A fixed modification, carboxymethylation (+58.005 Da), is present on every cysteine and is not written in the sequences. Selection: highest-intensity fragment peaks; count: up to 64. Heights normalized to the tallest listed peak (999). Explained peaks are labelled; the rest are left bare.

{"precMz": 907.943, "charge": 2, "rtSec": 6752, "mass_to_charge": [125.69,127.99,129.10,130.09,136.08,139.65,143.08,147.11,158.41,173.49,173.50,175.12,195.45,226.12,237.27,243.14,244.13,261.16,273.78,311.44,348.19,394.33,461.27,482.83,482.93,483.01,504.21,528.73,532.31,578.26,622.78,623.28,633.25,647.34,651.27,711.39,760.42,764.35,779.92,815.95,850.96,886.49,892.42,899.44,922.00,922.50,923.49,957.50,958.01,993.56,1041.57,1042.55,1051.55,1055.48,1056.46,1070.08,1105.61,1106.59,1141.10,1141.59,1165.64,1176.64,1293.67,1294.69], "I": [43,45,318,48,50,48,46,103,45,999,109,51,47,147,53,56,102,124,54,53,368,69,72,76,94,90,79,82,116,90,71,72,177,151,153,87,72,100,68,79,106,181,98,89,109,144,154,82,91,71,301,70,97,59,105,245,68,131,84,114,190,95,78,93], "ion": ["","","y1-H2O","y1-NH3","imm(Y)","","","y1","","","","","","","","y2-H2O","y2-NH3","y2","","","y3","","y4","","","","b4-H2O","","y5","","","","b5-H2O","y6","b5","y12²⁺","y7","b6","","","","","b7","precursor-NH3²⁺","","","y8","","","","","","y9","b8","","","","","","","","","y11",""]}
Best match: [+27.9949]-YSDKELQYIDAISNK (85%) or YS[+27.9949]DKELQYIDAISNK (5%)
Molecular formula: C80H123N19O29 | Share of listed intensity explained: 36% | Bonds covered: 12 of 14 | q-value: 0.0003 | Protein match: BAR/IMD domain-containing adapter protein 2 (BAIAP2, Q9UQB8) | Position in protein: 157-171

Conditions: Taxonomy: Homo sapiens. Sample details: material: immortalized podocytes, streptavidin pulldown; treatment: BioID bait Rac1; genotype: nucleotide-free mutant. enzyme=trypsin. The data come from Orbitrap Fusion.